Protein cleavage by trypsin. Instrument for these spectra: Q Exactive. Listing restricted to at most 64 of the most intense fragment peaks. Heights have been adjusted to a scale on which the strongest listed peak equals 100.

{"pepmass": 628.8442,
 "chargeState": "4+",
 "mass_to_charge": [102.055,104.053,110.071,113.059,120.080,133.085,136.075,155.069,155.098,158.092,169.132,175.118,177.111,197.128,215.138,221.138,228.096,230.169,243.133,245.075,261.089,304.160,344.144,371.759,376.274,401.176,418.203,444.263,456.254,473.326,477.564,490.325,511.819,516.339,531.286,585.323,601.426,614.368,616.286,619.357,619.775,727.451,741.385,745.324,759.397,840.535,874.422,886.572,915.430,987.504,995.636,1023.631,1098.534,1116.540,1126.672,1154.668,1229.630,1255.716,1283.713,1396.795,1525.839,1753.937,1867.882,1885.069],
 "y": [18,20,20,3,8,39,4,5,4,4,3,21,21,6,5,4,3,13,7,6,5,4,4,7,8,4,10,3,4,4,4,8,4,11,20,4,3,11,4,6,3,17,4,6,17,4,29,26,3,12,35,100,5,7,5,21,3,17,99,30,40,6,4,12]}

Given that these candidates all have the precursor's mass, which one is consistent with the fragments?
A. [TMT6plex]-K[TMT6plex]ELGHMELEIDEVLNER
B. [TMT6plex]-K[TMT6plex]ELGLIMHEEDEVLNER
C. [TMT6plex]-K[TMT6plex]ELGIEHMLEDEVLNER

A, that is, [TMT6plex]-K[TMT6plex]ELGHMELEIDEVLNER.

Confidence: very strong
Peaks accounted for:
- 102.055: imm. E
- 104.053: imm. M
- 110.071: imm. H
- 158.092: y1-NH3
- 175.118: y1
- 215.138: int EL-CO
- 230.169: intact tag
- 243.133: int EL
- 245.075: int DE
- 261.089: int ME
- 304.160: y2
- 344.144: int DEV
- 401.176: y3-NH3
- 418.203: y3
- 531.286: y4
- 585.323: b11(3+)
- 741.385: y6-H2O
- 759.397: y6
- 874.422: y7
- 886.572: b4
- 987.504: y8
- 995.636: a5
- 1023.631: b5
- 1098.534: y9-H2O
- 1116.540: y9
- 1126.672: a6
- 1154.668: b6
- 1229.630: y10
- 1255.716: a7
- 1283.713: b7
- 1396.795: b8
- 1525.839: b9
- 1753.937: b11